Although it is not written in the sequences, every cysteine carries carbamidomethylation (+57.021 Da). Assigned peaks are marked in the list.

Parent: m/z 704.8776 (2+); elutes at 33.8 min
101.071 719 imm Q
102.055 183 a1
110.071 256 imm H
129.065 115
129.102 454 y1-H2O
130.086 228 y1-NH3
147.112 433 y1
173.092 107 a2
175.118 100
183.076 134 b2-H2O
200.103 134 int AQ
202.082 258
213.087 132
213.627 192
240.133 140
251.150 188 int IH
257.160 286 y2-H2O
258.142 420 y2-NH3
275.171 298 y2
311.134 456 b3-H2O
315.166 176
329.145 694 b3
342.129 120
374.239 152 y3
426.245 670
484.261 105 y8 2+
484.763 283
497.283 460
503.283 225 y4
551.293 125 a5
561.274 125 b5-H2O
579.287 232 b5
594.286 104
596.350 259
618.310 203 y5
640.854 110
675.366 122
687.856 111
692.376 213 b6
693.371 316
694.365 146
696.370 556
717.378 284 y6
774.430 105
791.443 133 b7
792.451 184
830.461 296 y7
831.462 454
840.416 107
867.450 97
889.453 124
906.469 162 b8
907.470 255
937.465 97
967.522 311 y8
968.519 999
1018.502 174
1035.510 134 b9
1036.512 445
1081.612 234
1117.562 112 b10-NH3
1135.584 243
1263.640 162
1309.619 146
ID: EAQIHLVDEVQK
Match confidence: 0.99
Mods: none; Theoretical neutral mass: 1407.7358 Da; Error: +3.4 ppm; Explained intensity: 49%; Bonds covered: 9 of 11; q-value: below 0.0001; From protein: DNA-directed RNA polymerase subunit beta' (rpoC, A0A9R0U633); Precursor neutral mass: 1407.741 Da; Order not shown by the fragments: E1-Q3

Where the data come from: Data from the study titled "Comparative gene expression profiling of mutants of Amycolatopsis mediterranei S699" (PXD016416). The sample under study is from Amycolatopsis mediterranei S699. Cells lysed in SDS/DTT buffer with heat-freeze cycles and bead beating, acetone/TCA precipitation, trypsin digestion (in-solution or in-gel), nanoLC C18 reversed-phase with data-dependent MS/MS on an Orbitrap. Recorded for this sample: material: cells. Digestion protease: trypsin. Note that the instrument was Q Exactive.